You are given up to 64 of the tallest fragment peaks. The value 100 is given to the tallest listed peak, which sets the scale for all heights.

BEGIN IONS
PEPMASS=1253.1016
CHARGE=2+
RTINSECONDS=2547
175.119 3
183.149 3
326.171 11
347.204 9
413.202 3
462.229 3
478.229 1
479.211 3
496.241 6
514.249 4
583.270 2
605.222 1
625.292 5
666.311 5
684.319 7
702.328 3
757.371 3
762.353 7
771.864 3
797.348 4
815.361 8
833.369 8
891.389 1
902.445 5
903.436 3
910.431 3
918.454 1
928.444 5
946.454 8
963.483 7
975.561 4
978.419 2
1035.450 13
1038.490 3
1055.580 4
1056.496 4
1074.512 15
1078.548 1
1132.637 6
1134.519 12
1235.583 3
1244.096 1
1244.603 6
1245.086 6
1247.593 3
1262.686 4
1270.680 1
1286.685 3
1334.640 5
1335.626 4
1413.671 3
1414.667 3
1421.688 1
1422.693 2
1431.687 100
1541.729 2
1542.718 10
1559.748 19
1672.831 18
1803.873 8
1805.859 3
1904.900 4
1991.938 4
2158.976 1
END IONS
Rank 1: PLDSTSTMLQPSIVGSEHYDTAR
Certainty: firm
Competing matches: n/a
Modifications: none; Chemical formula: C106H169N29O39S; Monoisotopic mass: 2504.1853 Da; Share of listed intensity explained: 83%; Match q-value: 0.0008; Source protein: ATP synthase subunit beta (atpD, P26527); Specificity: one end was not made by the enzyme; Residues the ladder does not order: P1-D3, T21-A22
Ions assigned: 175.119: y1, 347.204: y3, 462.229: y4, 625.292: y5, 762.353: y6, 891.389: y7, 978.419: y8, 1035.450: y9, 1134.519: y10, 1247.593: y11, 1334.640: y12, 1431.687: y13, 1559.748: y14, 1672.831: y15, 1803.873: y16, 902.445: y16++, 1904.900: y17, 1991.938: y18, 326.171: b3, 413.202: b4, 514.249: b5, 702.328: b7, 833.369: b8, 946.454: b9, 1074.512: b10, 2158.976: b20, 1413.671: y13-H2O, 1414.667: y13-NH3, 1541.729: y14-H2O, 1542.718: y14-NH3, 771.864: y14-NH3++, 1038.490: y19-NH3++, 496.241: b5-H2O, 583.270: b6-H2O, 684.319: b7-H2O, 815.361: b8-H2O, 928.444: b9-H2O, 1056.496: b10-H2O, 183.149: a2, 918.454: a9, 1244.096: parent-H2O++, 1244.603: parent-NH3++

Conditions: Organism: Synechocystis sp. PCC 6803 substr. GT-I. Experimental condition: strain: PCC 6803 substrain GT-I; material: cells; medium: BG-11; setting: turbidostat photobioreactor, artificial day-night light regime, 7% CO2. Enzyme: trypsin. The fragmentation method was HCD, and the measurements were made on Q Exactive HF.